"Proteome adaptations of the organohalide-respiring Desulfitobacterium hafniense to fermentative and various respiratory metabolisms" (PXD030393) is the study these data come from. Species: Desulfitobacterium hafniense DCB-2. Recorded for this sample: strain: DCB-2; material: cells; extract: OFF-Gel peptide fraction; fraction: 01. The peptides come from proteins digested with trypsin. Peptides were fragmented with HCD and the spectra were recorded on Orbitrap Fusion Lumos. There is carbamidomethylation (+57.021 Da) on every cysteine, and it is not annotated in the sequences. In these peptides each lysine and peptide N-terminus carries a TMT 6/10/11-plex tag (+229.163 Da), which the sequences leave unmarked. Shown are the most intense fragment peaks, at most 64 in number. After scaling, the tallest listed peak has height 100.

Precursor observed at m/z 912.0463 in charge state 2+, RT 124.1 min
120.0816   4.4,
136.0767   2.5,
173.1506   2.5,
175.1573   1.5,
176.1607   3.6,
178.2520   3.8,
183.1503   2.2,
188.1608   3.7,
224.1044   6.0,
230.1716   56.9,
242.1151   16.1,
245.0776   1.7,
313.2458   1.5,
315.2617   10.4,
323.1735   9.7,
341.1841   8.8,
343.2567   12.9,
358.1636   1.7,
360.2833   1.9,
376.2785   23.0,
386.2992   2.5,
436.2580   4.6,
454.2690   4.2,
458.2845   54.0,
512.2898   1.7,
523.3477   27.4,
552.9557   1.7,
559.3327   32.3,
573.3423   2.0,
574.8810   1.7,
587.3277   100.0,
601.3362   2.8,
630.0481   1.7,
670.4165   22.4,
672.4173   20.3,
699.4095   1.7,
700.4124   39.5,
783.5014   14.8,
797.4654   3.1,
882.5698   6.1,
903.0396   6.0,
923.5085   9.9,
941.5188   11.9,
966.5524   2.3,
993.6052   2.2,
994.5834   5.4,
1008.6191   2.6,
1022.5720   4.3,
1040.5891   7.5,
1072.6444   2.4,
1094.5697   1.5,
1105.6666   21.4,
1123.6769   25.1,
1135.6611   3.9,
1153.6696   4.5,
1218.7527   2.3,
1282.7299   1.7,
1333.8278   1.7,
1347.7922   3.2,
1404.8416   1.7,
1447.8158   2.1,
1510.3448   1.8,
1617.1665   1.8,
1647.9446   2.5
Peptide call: LDEIP[+15.9949]QVLFFK
Est. probability: 70%
Runners-up: something else (30%)
Precursor neutral mass: 1822.078 Da
Assignments:
mz,ion
120.0816,imm F
230.1716,cleaved tag
242.1151,internal P[+15.9949]Q
245.0776,internal DE
315.2617,a1+
341.1841,internal P[+15.9949]QV
343.2567,b1+
358.1636,internal DEI
376.2785,y1+
454.2690,internal IP[+15.9949]QV
458.2845,b2+
523.3477,y2+
559.3327,a3+
587.3277,b3+
601.3362,internal P[+15.9949]QVLF
670.4165,y3+
672.4173,a4+
700.4124,b4+
783.5014,y4+
882.5698,y5+
903.0396,parent-H2O++
923.5085,b6-H2O+
941.5188,b6+
993.6052,y6-NH3+
1022.5720,b7-H2O+
1040.5891,b7+
1123.6769,y7+
1135.6611,b8-H2O+
1153.6696,b8+
1282.7299,b9-H2O+
1347.7922,y9-H2O+
1447.8158,b10+